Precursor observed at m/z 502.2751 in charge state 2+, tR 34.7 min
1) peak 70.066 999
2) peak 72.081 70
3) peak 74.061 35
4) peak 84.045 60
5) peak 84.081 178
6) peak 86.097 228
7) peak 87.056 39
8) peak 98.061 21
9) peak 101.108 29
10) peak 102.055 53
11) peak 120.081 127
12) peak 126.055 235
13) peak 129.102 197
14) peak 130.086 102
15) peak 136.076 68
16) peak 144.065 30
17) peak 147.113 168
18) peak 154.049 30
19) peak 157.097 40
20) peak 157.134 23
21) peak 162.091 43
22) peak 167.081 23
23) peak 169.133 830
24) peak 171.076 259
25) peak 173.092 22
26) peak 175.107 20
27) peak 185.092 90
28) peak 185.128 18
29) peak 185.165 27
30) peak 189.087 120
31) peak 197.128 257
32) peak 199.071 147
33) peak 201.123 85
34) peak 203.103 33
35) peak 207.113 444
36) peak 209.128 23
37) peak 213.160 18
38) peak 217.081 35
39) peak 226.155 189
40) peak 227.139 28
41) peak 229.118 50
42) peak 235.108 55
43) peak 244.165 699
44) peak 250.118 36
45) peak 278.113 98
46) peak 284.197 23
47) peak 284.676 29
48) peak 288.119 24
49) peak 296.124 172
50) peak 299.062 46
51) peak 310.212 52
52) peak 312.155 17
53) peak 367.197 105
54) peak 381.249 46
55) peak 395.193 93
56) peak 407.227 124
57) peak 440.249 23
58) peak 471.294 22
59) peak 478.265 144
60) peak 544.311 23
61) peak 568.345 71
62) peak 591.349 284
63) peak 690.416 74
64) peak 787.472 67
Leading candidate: ESPVIAYPK
Posterior probability: 99%
Calculated monoisotopic mass: 1002.5386 Da | Precursor mass error: -2.9 ppm | Intensity explained: 81% | Organism: Priestia megaterium | Neutral mass: 1002.536 Da | Residues the ladder does not order: E1-S2
Fragment annotation: 147.113 y1 | 244.165 y2 | 407.227 y3 | 478.265 y4 | 591.349 y5 | 690.416 y6 | 787.472 y7 | 217.081 b2 | 129.102 y1-H2O | 130.086 y1-NH3 | 226.155 y2-H2O | 227.139 y2-NH3 | 199.071 b2-H2O | 296.124 b3-H2O | 395.193 b4-H2O | 102.055 a1 | 189.087 a2 | 157.097 internal SP-CO | 157.134 internal IA-CO | 167.081 internal SP-H2O | 169.133 internal PV-CO | 185.092 internal SP | 185.128 internal IA | 185.165 internal VI-CO | 197.128 internal PV | 207.113 internal AY-CO | 213.160 internal VI | 235.108 internal AY | 284.197 internal VIA | 310.212 internal PVI | 381.249 internal PVIA | 544.311 internal PVIAY | 70.066 imm(P) | 72.081 imm(V) | 84.045 imm(E-H2O) | 84.081 imm(K-NH3) | 86.097 imm(L/I) | 101.108 imm(K) | 136.076 imm(Y)

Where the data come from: Sampled organism(s): Priestia megaterium NBRC 15308 = ATCC 14581. Proteins were proteolysed with trypsin. The spectra were recorded on Q Exactive.